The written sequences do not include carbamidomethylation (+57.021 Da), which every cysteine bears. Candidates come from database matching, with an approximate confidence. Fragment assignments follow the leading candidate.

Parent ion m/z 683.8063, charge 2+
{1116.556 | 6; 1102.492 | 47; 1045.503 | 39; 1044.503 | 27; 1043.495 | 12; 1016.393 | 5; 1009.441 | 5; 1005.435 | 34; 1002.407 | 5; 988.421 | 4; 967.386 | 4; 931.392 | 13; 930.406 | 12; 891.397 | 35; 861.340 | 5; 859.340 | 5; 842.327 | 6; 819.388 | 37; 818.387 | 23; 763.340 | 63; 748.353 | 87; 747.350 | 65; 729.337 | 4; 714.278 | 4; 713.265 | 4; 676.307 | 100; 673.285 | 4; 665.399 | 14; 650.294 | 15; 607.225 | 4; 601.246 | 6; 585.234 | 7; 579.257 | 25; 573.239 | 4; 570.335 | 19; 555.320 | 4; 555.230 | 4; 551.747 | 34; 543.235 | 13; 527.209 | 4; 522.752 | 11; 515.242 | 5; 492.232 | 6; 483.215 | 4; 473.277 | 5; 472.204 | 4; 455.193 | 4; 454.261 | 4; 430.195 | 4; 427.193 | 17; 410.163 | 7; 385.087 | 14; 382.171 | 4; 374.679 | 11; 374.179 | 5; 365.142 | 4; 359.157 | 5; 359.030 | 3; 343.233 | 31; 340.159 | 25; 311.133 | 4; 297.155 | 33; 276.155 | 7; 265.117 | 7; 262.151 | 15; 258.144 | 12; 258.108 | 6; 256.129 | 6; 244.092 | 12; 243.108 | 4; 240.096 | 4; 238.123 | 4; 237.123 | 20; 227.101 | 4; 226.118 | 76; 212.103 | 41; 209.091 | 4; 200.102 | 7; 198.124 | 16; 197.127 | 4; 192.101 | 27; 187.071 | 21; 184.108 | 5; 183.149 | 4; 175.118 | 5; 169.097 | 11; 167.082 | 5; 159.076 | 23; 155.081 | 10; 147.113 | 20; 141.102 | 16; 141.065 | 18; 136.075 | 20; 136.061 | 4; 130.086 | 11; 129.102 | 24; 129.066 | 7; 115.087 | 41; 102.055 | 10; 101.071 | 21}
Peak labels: y_1 +R at 175.12, y_2 +S at 262.15, y_5 +GME at 579.26, y_6 +P at 676.31, y_7 +S at 763.34, y_7^2+ at 382.17, y_8 +Q at 891.40, y_9 +N at 1005.44, y_10 +P at 1102.49, y_10^2+ at 551.75, b_2 +YT at 265.12, y_9-NH3 at 988.42, y_10-NH3^2+ at 543.24, b_6-H2O at 673.29, a_2 at 237.12, int PNQ at 340.16, int PNQS at 427.19, Imm-Q at 101.07, Imm-E at 102.06, Imm-Y at 136.08
Proposed sequence: YTPNQSPGMESR (very high, 99%)
PTMs: none | Explained intensity: 32% | Cleavages seen: 8 of 11 | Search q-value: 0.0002 | Source protein: G protein-regulated inducer of neurite outgrowth 1 (GPRIN1, H9FPJ5) | Position in protein: 59-70 | Taxon: Macaca mulatta | Residues the ladder does not order: Y1-T2, G8-E10

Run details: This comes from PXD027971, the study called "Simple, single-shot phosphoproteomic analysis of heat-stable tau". Species in the dataset: Macaca mulatta and Rattus norvegicus. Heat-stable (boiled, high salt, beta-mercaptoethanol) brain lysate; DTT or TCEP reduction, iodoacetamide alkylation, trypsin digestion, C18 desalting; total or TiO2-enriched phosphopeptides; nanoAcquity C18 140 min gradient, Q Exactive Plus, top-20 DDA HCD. Recorded for this sample: material: dorsolateral prefrontal cortex; time: 19.5 years of age; age group: aged, low tau phosphorylation; extract: heat-stable fraction, total lysate (unenriched). The digesting enzyme was trypsin.